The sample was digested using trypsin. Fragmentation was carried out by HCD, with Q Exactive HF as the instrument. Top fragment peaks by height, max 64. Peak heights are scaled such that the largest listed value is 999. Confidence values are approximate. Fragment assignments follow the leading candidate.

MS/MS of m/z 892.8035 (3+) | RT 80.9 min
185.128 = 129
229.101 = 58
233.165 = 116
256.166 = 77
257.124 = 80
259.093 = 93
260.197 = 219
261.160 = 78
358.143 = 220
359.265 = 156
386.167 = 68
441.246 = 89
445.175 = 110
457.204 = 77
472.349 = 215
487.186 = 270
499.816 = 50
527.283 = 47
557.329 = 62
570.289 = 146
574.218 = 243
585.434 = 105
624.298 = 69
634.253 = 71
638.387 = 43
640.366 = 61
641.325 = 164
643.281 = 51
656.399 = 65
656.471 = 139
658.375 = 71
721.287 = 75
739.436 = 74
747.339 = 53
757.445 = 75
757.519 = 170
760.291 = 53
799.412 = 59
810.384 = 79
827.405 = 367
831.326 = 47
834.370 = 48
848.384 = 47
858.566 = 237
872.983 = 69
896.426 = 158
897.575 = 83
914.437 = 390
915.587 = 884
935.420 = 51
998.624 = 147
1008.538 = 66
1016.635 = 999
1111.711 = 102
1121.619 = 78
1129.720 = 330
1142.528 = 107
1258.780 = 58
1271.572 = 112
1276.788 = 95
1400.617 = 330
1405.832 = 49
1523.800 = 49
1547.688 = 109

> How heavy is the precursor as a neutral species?
The m/z less the proton mass (1.00728), all multiplied by 3, is 2675.389 Da.

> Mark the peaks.
260.197 (y2 +LK), 359.265 (y3 +V), 472.349 (y4 +L), 585.434 (y5 +I), 656.471 (y6 +A), 757.519 (y7 +T), 858.566 (y8 +T), 915.587 (y9 +G), 1016.635 (y10 +T), 1129.720 (y11 +L), 1276.788 (y12 +F), 1405.832 (y13 +E), 185.128 (b2 +AL), 256.166 (b3 +A), 441.246 (b5 +GQ), 570.289 (b6 +E), 641.325 (b7 +A), 827.405 (b8 +W), 914.437 (b9 +S), 1142.528 (b11 +PM), 1271.572 (b12 +E), 1400.617 (b13 +E), 1547.688 (b14 +F), 897.575 (y9-H2O), 998.624 (y10-H2O), 499.816 (y10-H2O(2+)), 1111.711 (y11-H2O), 1258.780 (y12-H2O), 872.983 (y16-H2O(2+)), 624.298 (b7-NH3), 810.384 (b8-NH3), 896.426 (b9-H2O), 799.412 (a8), 229.101 (int PM), 233.165 (int FL-CO), 257.124 (int AGQ), 259.093 (int EE), 261.160 (int FL), 358.143 (int PME), 386.167 (int AGQE), 445.175 (int SPME), 487.186 (int PMEE), 634.253 (int PMEEF), 747.339 (int PMEEFL)

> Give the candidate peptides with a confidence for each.
ALAGQEAWSPMEEFLTGTTAILVLK, confident, 99%

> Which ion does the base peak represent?
m/z 1016.635 is identified as y10, representing the last 10 residues (TGTTAILVLK), charge 1+.

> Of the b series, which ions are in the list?
b2, b3, b5, b6, b7, b8, b9, b11, b12, b13 and b14.

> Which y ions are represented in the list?
y2, y3, y4, y5, y6, y7, y8, y9, y10, y11, y12 and y13.

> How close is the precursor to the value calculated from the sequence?
The theoretical m/z is 892.8033, which gives an error of +0.2 ppm.